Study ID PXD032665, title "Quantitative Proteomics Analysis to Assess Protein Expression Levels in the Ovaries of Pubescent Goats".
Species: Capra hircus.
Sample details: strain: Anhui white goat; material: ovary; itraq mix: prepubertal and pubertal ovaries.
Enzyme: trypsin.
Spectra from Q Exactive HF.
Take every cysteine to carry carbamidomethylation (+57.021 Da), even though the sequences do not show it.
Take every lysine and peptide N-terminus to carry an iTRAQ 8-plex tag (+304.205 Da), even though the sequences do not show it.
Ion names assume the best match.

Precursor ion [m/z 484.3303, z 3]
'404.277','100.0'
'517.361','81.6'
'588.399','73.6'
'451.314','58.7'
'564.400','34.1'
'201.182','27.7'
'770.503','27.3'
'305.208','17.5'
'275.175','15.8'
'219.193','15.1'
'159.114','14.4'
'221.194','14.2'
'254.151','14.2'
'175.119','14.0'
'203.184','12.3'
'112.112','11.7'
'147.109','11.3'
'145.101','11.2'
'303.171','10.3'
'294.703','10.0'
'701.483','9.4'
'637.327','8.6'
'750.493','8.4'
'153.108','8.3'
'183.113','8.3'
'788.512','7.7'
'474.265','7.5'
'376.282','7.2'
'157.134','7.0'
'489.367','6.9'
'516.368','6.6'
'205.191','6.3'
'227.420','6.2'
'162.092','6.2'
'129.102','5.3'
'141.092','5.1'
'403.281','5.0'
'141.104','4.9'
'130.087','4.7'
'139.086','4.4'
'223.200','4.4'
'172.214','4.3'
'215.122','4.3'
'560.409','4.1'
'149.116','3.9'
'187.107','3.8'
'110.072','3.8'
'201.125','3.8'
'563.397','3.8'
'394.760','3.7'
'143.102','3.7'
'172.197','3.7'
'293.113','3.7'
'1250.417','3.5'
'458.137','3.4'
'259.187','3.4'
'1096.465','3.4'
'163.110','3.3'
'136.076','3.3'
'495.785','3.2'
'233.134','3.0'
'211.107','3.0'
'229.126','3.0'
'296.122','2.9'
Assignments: int. SV (187.107), tag ion (305.208), a1 (376.282), b1 (404.277), y1 (451.314), a2 (489.367), b2 (517.361), a3 (560.409), y2 (564.400), b3 (588.399), b4 (701.483), y4 (750.493), b5-H2O (770.503), b5 (788.512)
Top hit: VIAISVLK [confident]
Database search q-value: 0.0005
Neutral mass: 1449.969 Da
Order taken from the database: none